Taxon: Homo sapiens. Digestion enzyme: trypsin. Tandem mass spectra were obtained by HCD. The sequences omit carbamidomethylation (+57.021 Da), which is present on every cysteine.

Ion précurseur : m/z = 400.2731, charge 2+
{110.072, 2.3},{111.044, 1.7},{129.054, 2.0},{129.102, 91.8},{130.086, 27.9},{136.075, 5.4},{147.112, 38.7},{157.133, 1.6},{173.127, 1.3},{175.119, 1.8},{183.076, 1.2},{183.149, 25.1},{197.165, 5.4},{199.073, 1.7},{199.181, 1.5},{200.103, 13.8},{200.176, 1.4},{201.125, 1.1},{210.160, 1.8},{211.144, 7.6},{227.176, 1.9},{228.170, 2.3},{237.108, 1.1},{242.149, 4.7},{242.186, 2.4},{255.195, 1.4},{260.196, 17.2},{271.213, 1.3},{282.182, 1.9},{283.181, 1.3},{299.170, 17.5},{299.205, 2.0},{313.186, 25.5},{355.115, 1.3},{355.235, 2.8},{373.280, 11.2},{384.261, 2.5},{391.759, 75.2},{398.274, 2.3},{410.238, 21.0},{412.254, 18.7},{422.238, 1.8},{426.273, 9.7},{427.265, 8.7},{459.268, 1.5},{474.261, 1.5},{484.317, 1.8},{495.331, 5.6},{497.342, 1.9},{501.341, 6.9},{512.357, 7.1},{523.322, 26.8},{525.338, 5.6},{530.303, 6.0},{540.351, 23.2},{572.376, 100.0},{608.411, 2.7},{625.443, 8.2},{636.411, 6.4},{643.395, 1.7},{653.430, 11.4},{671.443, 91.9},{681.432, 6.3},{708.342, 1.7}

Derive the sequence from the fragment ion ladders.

The precursor ion (m/z 400.2731, charge 2+) has a neutral mass of 798.532 Da.

y series, reading in from the C-terminus, initial value water plus a proton (19.018):
y1 147.112: +128.094 = K
y2 260.196: +113.084 = L/I
y3 373.280: +113.084 = L/I
y4 501.341: +128.061 = Q
y5 572.376: +71.035 = A
y6 671.443: +99.067 = V
From: last y ion; to: whole peptide (MH+); difference: 128.10 = K

Beginning at a proton (1.007), read the b ions from the N-terminus:
b2 228.170: +227.163 = a gap consistent with K + V
b3 299.205: +71.035 = A
b4 427.265: +128.060 = Q
b5 540.351: +113.086 = L/I
b6 653.430: +113.079 = L/I
Spacing between the final b ion and MH+ minus water: 128.10 = K

Record: peptide KVAQLIK, matched; mass 798.533 Da, calculated. The steps do not tell L from I, so the letters chosen there are not shown by the ladders.

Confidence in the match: 0.99
Annotation:
mz,ion
147.112,y1+
260.196,y2+
373.280,y3+
501.341,y4+
572.376,y5+
671.443,y6+
228.170,b2+
299.205,b3+
427.265,b4+
540.351,b5+
653.430,b6+
129.102,y1-H2O+
130.086,y1-NH3+
242.186,y2-H2O+
484.317,y4-NH3+
210.160,b2-H2O+
211.144,b2-NH3+
282.182,b3-NH3+
410.238,b4-NH3+
523.322,b5-NH3+
636.411,b6-NH3+
200.176,a2+
271.213,a3+
512.357,a5+
391.759,precursor-NH3++
199.181,internal-LI-CO
200.103,internal-AQ
227.176,internal-LI
242.149,internal-QL
299.170,internal-VAQ
313.186,internal-AQL
355.235,internal-QLI
412.254,internal-VAQL
426.273,internal-AQLI